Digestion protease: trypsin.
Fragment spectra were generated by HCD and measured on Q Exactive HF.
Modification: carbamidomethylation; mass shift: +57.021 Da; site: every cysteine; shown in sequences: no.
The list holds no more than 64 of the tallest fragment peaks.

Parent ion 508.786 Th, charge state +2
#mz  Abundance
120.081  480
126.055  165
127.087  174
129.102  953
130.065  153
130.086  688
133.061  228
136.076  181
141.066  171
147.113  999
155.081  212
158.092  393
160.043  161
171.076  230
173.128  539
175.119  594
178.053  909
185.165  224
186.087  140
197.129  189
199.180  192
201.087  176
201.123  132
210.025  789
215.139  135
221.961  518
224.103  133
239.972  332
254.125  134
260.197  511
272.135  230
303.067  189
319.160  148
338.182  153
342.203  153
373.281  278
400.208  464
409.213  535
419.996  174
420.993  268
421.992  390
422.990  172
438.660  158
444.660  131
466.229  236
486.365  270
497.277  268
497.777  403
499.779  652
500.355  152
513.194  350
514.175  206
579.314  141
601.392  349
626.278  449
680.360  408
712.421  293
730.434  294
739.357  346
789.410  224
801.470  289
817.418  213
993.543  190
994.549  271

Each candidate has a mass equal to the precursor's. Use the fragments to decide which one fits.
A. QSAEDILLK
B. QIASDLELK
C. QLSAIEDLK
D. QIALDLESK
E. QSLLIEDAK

Answer: A
Matching b and y ions: 7 for A, 2 for B, 2 for C, 1 for D and 2 for E.

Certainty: confident
Peak identities:
m/z 147.113: y1
m/z 129.102: y1-H2O
m/z 130.086: y1-NH3
m/z 499.779: precursor-H2O 2+
m/z 260.197: y2
m/z 626.278: b6-H2O
m/z 513.194: b5-H2O
m/z 601.392: y5
m/z 739.357: b7-H2O
m/z 730.434: y6
m/z 712.421: y6-H2O
m/z 801.470: y7
m/z 373.281: y3
m/z 486.365: y4
m/z 514.175: b5-NH3
m/z 342.203: internal DIL
Another precursor seems to contribute: SLHTLFGDK, 2+, precursor 509.27. Ions: b2 201.123, y3 319.160, b3 338.182, y4 466.229, y5 579.314, y6 680.360, y7 817.418